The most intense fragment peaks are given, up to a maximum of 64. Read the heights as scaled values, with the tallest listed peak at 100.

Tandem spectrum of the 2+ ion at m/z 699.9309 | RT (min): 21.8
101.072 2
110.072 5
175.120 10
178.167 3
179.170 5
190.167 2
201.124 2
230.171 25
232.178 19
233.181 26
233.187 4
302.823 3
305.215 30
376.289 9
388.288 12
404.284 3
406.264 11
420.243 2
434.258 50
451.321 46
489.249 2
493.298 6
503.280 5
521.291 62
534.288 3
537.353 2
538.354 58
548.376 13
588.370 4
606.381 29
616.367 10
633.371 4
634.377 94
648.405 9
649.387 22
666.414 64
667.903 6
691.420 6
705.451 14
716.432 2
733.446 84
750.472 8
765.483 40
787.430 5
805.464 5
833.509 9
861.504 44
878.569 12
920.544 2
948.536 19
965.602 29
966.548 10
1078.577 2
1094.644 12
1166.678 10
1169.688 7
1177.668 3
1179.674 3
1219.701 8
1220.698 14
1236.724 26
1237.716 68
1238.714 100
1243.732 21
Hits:
1) [TMTpro]-ESLVQSK[TMTpro] | 0.99
PTMs: a TMTpro tag on the N-terminus and a TMTpro tag on K7
Chemical formula: C49[13C]14H109N11[15N]4O19
Error: +6.9 ppm
Share of listed intensity explained: 62%
Bonds covered: 6 of 6
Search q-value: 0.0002
Protein match: Protein FAM210B, mitochondrial (Fam210b, Q9D8B6)
Residues: 134-140
Observed mass: 1397.847 Da
Assignments: 101.072: Q immonium, 201.124: internal SL, 305.215: whole tag, 406.264: a1, 434.258: b1, 451.321: y1, 493.298: a2, 503.280: b2-H2O, 521.291: b2, 538.354: y2, 606.381: a3, 616.367: b3-H2O, 634.377: b3, 648.405: y3-H2O, 649.387: y3-NH3, 666.414: y3, 691.420: precursor-NH3^2, 705.451: a4, 733.446: b4, 765.483: y4, 833.509: a5, 861.504: b5, 878.569: y5, 920.544: a6, 948.536: b6, 965.602: y6

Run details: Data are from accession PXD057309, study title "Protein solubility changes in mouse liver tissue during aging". Taxonomy: Mus musculus. Sample conditions: run type: fraction series; material: liver; fraction: 40. Proteins were subjected to digestion with trypsin. Spectra from Orbitrap Exploris 480, fragmentation method HCD.